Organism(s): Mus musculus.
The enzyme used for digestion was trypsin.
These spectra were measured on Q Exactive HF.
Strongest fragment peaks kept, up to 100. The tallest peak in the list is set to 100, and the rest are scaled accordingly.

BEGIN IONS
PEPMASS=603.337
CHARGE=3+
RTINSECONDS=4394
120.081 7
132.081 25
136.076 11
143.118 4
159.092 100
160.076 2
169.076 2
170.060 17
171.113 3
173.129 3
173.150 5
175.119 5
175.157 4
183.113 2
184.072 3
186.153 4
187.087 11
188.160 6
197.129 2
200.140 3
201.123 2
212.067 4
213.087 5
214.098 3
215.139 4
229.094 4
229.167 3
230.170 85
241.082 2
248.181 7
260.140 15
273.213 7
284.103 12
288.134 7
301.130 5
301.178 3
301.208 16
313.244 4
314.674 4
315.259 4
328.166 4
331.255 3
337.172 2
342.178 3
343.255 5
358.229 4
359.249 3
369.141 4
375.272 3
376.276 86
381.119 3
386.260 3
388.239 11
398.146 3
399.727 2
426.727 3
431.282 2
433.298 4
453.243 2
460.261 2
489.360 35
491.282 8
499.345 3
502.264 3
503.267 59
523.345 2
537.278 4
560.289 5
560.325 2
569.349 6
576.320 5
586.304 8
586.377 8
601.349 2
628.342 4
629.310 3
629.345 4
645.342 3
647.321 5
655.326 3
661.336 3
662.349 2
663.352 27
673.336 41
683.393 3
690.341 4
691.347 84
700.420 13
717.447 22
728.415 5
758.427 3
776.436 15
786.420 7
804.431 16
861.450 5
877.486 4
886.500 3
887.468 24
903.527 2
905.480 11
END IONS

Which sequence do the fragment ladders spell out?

Precursor (3+) at m/z 603.337: neutral mass 1806.989 Da.

y series, C-terminal residue first, counted from water plus a proton (19.018):
y1 376.276: +357.258 = K(+229.16)
y2 489.360: +113.084 = L/I
y4 717.447: +228.087 = maybe M + P, or N + N; order not shown
y5 903.527: +186.080 = W
Difference between MH+ and the last y ion: 904.47 = residues not identified by this step

In the b series, reading runs from the N-terminus and begins at a proton (1.007):
b1 301.208: +300.201 = A with the terminal +229.16
b2 388.239: +87.031 = S
b3 503.267: +115.028 = D
b5 691.347: +188.080 = maybe G + M, or S + T; order not shown
b6 804.431: +113.084 = L/I
b7 905.480: +101.049 = T

That gives (tmt)-ASD(188.080 Da)LTW(228.087 Da)LK(tmt); these steps do not settle the rest. L is written for L/I.

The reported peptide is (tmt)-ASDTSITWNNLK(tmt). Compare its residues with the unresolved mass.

The gap of 188.080 is TS, calculated 188.080.
The gap of 228.087 is NN, calculated 228.086.
Total: 1806.988 Da calculated, 1806.989 Da from the precursor.

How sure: very strong
Interpreted peaks: 159.092 -> imm. W; 376.276 -> y1; 230.170 -> tag ion; 691.347 -> b5; 503.267 -> b3; 673.336 -> b5-H2O; 489.360 -> y2; 663.352 -> a5; 887.468 -> b7-H2O; 717.447 -> y4; 804.431 -> b6; 301.208 -> b1; 776.436 -> a6; 260.140 -> internal TW-CO; 700.420 -> y4-NH3; 905.480 -> b7; 388.239 -> b2; 586.377 -> y3-NH3; 586.304 -> b4-H2O; 288.134 -> internal TW; 273.213 -> a1; 786.420 -> b6-H2O; 301.130 -> internal WN; 229.094 -> internal NN; 215.139 -> internal IT; 877.486 -> a7; 359.249 -> y1-NH3; 342.178 -> internal NNL; 173.129 -> internal SI-CO; 886.500 -> y5-NH3; 903.527 -> y5; 197.129 -> internal IT-H2O; 201.123 -> internal SI; 183.113 -> internal SI-H2O